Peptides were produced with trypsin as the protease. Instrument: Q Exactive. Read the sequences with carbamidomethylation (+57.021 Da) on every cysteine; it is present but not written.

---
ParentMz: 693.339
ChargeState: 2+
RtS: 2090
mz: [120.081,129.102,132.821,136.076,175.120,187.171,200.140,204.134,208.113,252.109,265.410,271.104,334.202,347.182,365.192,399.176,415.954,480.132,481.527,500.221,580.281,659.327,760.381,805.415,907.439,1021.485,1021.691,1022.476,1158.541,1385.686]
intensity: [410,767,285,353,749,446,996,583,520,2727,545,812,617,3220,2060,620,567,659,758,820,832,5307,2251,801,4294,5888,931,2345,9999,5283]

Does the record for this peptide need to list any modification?
Negative.

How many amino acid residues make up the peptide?
It contains 11 residues.

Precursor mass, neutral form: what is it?
1384.663 Da. Working: subtract the proton mass 1.00728 from the m/z, then multiply by 2.

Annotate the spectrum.
120.08 imm(F); 175.12 y1; 200.14 a2; 252.11 int. HN; 347.18 b3-H2O; 365.19 b3; 399.18 int. HNF; 500.22 int. HNFT; 659.33 y5; 760.38 y6; 907.44 y7; 1021.49 y8; 1158.54 y9

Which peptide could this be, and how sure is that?
NIHNFTPCLNR
Posterior probability: 99%

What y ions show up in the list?
y1, y5, y6, y7, y8 and y9.

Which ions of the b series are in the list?
b3.

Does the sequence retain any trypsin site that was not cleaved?
Missed sites: 0.